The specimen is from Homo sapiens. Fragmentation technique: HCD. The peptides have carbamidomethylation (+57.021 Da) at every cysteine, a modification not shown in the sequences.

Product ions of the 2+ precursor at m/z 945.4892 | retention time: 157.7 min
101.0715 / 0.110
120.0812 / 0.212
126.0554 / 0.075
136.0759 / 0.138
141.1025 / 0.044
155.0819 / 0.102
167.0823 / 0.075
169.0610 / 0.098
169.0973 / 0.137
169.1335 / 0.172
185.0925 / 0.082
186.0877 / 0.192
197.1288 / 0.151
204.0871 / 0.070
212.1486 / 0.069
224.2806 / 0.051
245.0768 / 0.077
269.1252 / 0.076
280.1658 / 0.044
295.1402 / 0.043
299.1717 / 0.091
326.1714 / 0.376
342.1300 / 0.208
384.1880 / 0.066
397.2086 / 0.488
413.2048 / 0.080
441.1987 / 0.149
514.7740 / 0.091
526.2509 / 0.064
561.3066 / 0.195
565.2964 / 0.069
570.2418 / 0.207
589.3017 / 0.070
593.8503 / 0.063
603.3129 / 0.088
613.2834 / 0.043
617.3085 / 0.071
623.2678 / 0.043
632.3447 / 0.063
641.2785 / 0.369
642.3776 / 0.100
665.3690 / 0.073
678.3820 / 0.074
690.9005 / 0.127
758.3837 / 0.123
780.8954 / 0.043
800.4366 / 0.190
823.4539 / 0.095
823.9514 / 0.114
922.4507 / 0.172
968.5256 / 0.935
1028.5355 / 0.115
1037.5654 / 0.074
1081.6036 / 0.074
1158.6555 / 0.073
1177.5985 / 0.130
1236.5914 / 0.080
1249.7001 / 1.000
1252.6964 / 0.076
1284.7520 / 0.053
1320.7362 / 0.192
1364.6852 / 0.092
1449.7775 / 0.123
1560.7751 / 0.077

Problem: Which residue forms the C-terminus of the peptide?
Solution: That is lysine (K).

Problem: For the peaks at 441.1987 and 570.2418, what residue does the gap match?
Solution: gap=129.0431; residue=glutamate (E); residue mass=129.0426

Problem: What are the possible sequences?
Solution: DEPVEAPALPAPAAPMVSK - almost certain

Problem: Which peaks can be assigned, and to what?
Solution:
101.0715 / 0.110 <none>
120.0812 / 0.212 <none>
126.0554 / 0.075 <none>
136.0759 / 0.138 <none>
141.1025 / 0.044 <int(AP-CO)>
155.0819 / 0.102 <none>
167.0823 / 0.075 <none>
169.0610 / 0.098 <none>
169.0973 / 0.137 <int(AP)>
169.1335 / 0.172 <int(PV-CO)>
185.0925 / 0.082 <none>
186.0877 / 0.192 <none>
197.1288 / 0.151 <int(PV)>
204.0871 / 0.070 <none>
212.1486 / 0.069 <none>
224.2806 / 0.051 <none>
245.0768 / 0.077 <b2>
269.1252 / 0.076 <none>
280.1658 / 0.044 <none>
295.1402 / 0.043 <none>
299.1717 / 0.091 <none>
326.1714 / 0.376 <int(EPV)>
342.1300 / 0.208 <b3>
384.1880 / 0.066 <none>
397.2086 / 0.488 <int(PVEA)>
413.2048 / 0.080 <a4>
441.1987 / 0.149 <b4>
514.7740 / 0.091 <none>
526.2509 / 0.064 <none>
561.3066 / 0.195 <y5>
565.2964 / 0.069 <int(PVEAPA)>
570.2418 / 0.207 <b5>
589.3017 / 0.070 <none>
593.8503 / 0.063 <none>
603.3129 / 0.088 <none>
613.2834 / 0.043 <a6>
617.3085 / 0.071 <none>
623.2678 / 0.043 <b6-H2O>
632.3447 / 0.063 <y6>
641.2785 / 0.369 <b6>
642.3776 / 0.100 <none>
665.3690 / 0.073 <none>
678.3820 / 0.074 <none>
690.9005 / 0.127 <none>
758.3837 / 0.123 <none>
780.8954 / 0.043 <none>
800.4366 / 0.190 <y8>
823.4539 / 0.095 <y17++>
823.9514 / 0.114 <y17++ isotope>
922.4507 / 0.172 <b9>
968.5256 / 0.935 <y10>
1028.5355 / 0.115 <none>
1037.5654 / 0.074 <none>
1081.6036 / 0.074 <y11>
1158.6555 / 0.073 <none>
1177.5985 / 0.130 <none>
1236.5914 / 0.080 <none>
1249.7001 / 1.000 <y13>
1252.6964 / 0.076 <none>
1284.7520 / 0.053 <none>
1320.7362 / 0.192 <y14>
1364.6852 / 0.092 <none>
1449.7775 / 0.123 <y15>
1560.7751 / 0.077 <none>